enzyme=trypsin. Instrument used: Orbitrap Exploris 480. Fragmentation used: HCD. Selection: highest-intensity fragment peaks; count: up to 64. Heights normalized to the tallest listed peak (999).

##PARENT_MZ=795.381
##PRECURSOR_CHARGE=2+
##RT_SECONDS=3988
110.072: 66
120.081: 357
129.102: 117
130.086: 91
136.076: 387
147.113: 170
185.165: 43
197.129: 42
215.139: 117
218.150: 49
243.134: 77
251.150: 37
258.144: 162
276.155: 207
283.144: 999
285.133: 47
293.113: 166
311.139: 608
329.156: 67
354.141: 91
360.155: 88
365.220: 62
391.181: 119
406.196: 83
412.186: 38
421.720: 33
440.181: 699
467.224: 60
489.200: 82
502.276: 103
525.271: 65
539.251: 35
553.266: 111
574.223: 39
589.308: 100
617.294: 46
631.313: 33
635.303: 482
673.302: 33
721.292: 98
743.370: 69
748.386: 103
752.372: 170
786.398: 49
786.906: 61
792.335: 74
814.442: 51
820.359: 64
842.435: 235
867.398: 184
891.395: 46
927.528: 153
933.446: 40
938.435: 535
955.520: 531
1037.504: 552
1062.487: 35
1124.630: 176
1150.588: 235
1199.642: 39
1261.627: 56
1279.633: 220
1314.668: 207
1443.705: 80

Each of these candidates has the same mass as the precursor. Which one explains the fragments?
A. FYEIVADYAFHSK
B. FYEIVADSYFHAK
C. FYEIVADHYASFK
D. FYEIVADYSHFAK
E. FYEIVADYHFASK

Candidate D, FYEIVADYSHFAK. For the b and y ions, the match counts are 11 for A, 12 for B, 10 for C, 14 for D and 11 for E.

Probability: 0.99
Fragment annotation: y1 at 147.113; y2 at 218.150; y3 at 365.220; y4 at 502.276; y5 at 589.308; y6 at 752.372; y7 at 867.398; y8 at 938.435; y9 at 1037.504; y10 at 1150.588; y11 at 1279.633; b2 at 311.139; b3 at 440.181; b4 at 553.266; y1-H2O at 129.102; y1-NH3 at 130.086; y11-H2O at 1261.627; y11-H2O 2+ at 631.313; a2 at 283.144; a3 at 412.186; a4 at 525.271; int EI-CO at 215.139; int EI at 243.134; int HF at 285.133; int YE at 293.113; int YEI at 406.196; immonium H at 110.072; immonium F at 120.081; immonium Y at 136.076